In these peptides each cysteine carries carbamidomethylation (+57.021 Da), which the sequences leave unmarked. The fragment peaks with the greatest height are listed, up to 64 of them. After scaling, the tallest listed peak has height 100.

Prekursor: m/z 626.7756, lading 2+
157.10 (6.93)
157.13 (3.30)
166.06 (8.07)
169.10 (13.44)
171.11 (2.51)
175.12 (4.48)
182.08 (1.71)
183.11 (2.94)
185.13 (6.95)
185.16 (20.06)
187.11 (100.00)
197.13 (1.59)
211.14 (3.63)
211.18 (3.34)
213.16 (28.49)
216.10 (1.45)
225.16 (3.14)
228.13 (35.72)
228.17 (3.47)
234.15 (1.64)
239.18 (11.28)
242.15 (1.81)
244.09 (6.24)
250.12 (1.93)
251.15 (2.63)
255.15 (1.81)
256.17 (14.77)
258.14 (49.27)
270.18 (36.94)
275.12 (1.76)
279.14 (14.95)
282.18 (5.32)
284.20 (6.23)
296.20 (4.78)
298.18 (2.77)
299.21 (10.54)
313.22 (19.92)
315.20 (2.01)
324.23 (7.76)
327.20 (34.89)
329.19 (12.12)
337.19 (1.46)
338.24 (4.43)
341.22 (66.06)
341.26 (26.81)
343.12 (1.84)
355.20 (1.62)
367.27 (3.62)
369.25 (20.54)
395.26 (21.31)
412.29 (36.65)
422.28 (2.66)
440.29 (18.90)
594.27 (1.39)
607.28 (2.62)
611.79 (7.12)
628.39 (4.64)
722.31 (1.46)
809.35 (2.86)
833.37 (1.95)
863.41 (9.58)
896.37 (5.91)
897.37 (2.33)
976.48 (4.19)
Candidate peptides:
- GGELSSDYN(deam)GPR, fair, 80%
Fragment matches: 175.12: y1, 216.10: a3, 244.09: b3, 255.15: y2-NH3, 329.19: y3, 607.28: y5, 722.31: y6, 896.37: y8

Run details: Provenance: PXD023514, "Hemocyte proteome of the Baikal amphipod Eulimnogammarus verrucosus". Conditions of this sample: organism: Eulimnogammarus verrucosus; material: hemocytes. For digestion, trypsin was used. Acquired on Q Exactive.